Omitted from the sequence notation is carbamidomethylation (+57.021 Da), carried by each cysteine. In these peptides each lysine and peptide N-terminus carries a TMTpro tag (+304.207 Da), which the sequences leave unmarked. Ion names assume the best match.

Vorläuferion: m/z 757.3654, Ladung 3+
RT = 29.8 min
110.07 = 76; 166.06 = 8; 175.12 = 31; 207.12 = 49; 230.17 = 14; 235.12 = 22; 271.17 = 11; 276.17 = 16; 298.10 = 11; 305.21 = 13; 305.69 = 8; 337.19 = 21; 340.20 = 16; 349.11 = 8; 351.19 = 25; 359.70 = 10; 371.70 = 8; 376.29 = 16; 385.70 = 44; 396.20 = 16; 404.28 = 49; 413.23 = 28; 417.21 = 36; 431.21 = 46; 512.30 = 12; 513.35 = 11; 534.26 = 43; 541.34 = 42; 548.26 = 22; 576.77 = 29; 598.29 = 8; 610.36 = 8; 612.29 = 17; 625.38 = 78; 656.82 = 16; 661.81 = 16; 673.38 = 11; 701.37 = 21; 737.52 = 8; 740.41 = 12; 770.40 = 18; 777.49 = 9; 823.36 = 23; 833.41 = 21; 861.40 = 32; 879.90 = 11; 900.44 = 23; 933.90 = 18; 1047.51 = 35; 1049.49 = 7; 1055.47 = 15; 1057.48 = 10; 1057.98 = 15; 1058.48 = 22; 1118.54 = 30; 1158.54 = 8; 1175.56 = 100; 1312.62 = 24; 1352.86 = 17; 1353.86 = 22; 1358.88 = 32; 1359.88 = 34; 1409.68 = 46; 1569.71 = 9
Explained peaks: 175.12 -> y1, 276.17 -> y2, 413.23 -> y3, 512.30 -> y4, 625.38 -> y5, 740.41 -> y6, 900.44 -> y7, 1047.51 -> y8, 1118.54 -> y9, 1175.56 -> y10, 1312.62 -> y11, 656.82 -> y11++, 1409.68 -> y12, 1569.71 -> y13, 933.90 -> y15++, 404.28 -> b1, 541.34 -> b2, 271.17 -> b2++, 701.37 -> b3, 351.19 -> b3++, 861.40 -> b4, 431.21 -> b4++, 548.26 -> b6++, 576.77 -> b7++, 612.29 -> b8++, 823.36 -> b11++, 879.90 -> b12++, 396.20 -> y3-NH3, 1158.54 -> y10-NH3, 376.29 -> a1, 513.35 -> a2, 673.38 -> a3, 833.41 -> a4, 207.12 -> PH-CO internal, 235.12 -> PH internal, 298.10 -> HC internal, 110.07 -> H immonium, 305.21 -> cleaved tag
ID: VHCCPHGAFCDLVHTR (confidence 99%)
Mods: only the fixed ones; Calculated monoisotopic mass: 2269.0628 Da; Backbone bonds with an ion: 15 of 15; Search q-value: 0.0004; From protein: Progranulin (GRN, P28799); Observed mass: 2269.074 Da

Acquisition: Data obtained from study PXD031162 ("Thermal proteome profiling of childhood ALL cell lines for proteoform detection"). The sample under study is from Homo sapiens. Cells heated 3 min at 8 temperatures (41–63 °C), freeze-thaw lysis, soluble fraction digested with Lys-C/trypsin, TMTpro 16-plex labeled (two cell lines per set), HiRIEF fractionation (pI 3-10), nanoLC C18 on Q Exactive HF, DDA top5 HCD. Protein digestion was performed with trypsin. Instrument: Q Exactive HF (fragmentation by HCD).